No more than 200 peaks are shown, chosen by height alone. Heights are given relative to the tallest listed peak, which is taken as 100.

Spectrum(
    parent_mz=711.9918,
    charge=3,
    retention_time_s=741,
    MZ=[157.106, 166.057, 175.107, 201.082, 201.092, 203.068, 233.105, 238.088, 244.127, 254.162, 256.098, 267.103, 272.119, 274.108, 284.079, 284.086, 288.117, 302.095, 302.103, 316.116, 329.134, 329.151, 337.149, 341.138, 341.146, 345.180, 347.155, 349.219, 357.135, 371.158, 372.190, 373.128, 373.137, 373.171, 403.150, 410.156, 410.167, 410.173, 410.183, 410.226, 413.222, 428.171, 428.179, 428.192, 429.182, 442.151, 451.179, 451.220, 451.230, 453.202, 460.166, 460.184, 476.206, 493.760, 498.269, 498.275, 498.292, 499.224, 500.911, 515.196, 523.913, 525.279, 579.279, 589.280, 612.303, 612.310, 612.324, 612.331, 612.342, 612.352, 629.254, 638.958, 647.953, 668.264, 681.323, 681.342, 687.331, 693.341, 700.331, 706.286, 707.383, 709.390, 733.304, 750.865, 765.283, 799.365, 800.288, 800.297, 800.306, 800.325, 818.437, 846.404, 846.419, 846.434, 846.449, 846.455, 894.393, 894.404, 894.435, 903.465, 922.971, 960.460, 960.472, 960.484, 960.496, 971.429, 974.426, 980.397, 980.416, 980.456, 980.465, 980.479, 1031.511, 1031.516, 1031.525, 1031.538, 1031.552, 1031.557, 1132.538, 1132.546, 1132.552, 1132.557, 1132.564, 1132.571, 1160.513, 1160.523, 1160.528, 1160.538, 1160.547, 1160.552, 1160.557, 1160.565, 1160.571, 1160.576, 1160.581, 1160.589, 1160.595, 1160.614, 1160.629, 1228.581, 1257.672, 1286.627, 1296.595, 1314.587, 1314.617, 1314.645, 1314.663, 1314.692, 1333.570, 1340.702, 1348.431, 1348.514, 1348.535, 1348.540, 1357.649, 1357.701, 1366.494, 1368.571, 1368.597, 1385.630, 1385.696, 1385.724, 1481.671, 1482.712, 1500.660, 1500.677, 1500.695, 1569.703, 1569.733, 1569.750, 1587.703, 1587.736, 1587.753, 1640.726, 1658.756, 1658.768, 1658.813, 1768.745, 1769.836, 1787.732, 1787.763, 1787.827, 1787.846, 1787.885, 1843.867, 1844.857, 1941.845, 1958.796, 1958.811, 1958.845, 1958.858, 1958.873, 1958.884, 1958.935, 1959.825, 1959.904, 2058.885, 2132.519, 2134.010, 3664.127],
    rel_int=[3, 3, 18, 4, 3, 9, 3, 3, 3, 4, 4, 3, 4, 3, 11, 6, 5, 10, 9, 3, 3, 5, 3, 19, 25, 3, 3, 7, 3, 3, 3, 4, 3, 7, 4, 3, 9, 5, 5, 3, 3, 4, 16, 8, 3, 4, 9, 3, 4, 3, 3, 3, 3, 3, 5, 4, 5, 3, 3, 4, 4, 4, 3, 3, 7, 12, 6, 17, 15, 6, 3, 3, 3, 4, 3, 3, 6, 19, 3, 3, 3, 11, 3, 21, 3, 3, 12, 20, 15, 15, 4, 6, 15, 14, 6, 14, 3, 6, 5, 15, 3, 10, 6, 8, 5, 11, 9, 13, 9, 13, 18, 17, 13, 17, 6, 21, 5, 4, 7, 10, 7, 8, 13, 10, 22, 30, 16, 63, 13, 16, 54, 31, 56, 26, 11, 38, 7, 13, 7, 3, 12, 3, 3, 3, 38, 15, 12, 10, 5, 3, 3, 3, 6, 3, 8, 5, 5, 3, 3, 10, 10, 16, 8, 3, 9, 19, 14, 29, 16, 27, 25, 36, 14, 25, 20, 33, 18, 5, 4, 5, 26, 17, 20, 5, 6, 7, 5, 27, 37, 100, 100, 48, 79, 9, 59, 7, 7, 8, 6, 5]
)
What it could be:
1. RPPFNPHGGAEPGADSAEGDVG: firm
Calculated monoisotopic mass: 2132.9512 Da | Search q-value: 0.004 | Taxon: Homo sapiens | Precursor neutral mass: 2132.954 Da | Order not shown by the fragments: R1-P2, P3-F4, P12-G13
Ions assigned:
175.11 → y2
254.16 → b2
256.10 → int ADS-H2O
272.12 → y3-H2O
274.11 → int ADS
284.09 → int EGD-H2O
288.12 → int SAE
302.10 → int EGD
329.15 → y4-H2O
341.15 → int PGAD
347.16 → y4
373.14 → int AEGD
403.15 → int DSAE
428.18 → int PGADS
429.18 → int PGADS 13C
476.21 → y5
498.29 → b4
499.22 → int PGADSA
612.33 → b5
693.34 → b14 2+
709.39 → b6
750.87 → b15 2+
818.44 → a7
846.43 → b7
894.40 → b18 2+
903.47 → b8
960.48 → b9
971.43 → b20-H2O 2+
974.43 → y11
980.42 → b20 2+
1031.52 → b10
1132.57 → a11
1160.56 → b11
1286.63 → a13
1296.60 → b13-H2O
1314.65 → b13
1385.70 → b14
1482.71 → b15-H2O
1500.70 → b15
1569.73 → b16-H2O
1587.74 → b16
1640.73 → b17-H2O
1658.77 → b17
1769.84 → b18-H2O
1787.83 → b18
1844.86 → b19
1941.85 → b20-H2O
2058.89 → b21

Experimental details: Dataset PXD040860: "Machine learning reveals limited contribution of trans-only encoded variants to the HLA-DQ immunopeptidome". The material is from Homo sapiens. Experimental condition: run type: fraction series; strain: IHW09023; material: HLA-homozygous B lymphoblastoid cells; medium: RPMI with 15% fetal bovine serum and sodium pyruvate; extract: HLA-DQ-bound peptides (SPVL3 antibody affinity eluate); fraction: RP-HPLC fraction 17. These are peptides measured without any protease digest. The spectra were recorded on TripleTOF 5600.